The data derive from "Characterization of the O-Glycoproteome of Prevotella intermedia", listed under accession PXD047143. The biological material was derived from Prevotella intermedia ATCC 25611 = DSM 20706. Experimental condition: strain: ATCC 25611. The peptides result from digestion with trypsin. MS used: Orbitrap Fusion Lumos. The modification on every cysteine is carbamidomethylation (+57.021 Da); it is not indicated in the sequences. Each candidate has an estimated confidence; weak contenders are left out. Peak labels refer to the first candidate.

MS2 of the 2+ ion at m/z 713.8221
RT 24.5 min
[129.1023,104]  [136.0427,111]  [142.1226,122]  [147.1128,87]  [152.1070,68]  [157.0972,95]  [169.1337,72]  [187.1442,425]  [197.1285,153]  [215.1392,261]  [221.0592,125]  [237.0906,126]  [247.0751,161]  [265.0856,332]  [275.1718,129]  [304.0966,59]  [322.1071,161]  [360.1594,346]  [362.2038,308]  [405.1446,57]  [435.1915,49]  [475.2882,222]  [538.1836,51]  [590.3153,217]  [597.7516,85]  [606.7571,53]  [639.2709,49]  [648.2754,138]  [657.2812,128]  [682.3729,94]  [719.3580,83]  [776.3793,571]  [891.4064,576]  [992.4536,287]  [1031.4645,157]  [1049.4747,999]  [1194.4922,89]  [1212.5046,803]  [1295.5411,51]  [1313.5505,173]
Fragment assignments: 147.11 [y(1)], 275.17 [y(3)], 362.20 [y(4)], 475.29 [y(5)], 590.32 [y(6)], 719.36 [y(7)], 776.38 [y(8)], 891.41 [y(9)], 992.45 [y(10)], 1049.47 [y(11)], 1212.50 [y(12)], 606.76 [y(12)++], 1313.55 [y(13)], 657.28 [y(13)++], 215.14 [b(2)], 435.19 [b(4)], 129.10 [y(1)-H2O], 1031.46 [y(11)-H2O], 1194.49 [y(12)-H2O], 597.75 [y(12)-H2O++], 1295.54 [y(13)-H2O], 648.28 [y(13)-H2O++], 197.13 [b(2)-H2O], 360.16 [b(3)-H2O], 187.14 [a(2)], 221.06 [M[Dioxidation]G internal], 237.09 [TM[Dioxidation]-CO internal], 247.08 [TM[Dioxidation]-H2O internal], 265.09 [TM[Dioxidation] internal], 304.10 [TM[Dioxidation]G-H2O internal], 322.11 [TM[Dioxidation]G internal]
Interpretation: LTM[Dioxidation]GTDGEDLSGAK
Confidence: 0.90
Mods: dioxidation on M3
Formula: C56H95N15O26S
Theoretical neutral mass: 1425.6293 Da
Precursor mass error: +0.2 ppm
Explained intensity: 91%
Residues the ladder does not order: G12-A13